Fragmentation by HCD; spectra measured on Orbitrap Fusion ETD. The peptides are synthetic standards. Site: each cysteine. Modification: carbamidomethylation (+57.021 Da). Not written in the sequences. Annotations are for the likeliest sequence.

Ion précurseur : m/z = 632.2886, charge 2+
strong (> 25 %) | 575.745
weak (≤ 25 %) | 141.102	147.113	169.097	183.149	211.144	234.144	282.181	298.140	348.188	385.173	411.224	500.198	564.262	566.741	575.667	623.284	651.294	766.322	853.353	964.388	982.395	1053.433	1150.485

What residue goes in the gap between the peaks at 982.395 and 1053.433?
Taking the difference yields 71.038, in agreement with alanine (A), residue mass 71.037.

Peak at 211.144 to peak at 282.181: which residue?
A residue mass of 71.037, that of alanine (A), matches the observed gap of 71.037.

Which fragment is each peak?
mz,ion
147.113,y(1) +K
234.144,y(2) +S
348.188,y(3) +N
564.262,y(5) +SE
651.294,y(6) +S
766.322,y(7) +D
853.353,y(8) +S
982.395,y(9) +E
1053.433,y(10) +A
1150.485,y(11) +P
575.745,y(11)^2+
211.144,b(2) +IP
282.181,b(3) +A
411.224,b(4) +E
964.388,y(9)-H2O
566.741,y(11)-H2O^2+
183.149,a(2)
623.284,precursor-H2O^2+
141.102,int. PA-CO
169.097,int. PA
298.140,int. PAE
385.173,int. PAES
500.198,int. PAESD

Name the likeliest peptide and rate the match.
IPAESDSSENSK
How sure: very strong, 99%

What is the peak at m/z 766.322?
The peak at m/z 766.322 comes from y(7), that is, the last 7 residues (DSSENSK), charge 1+.

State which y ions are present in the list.
y1, y2, y3, y5, y6, y7, y8, y9, y10 and y11.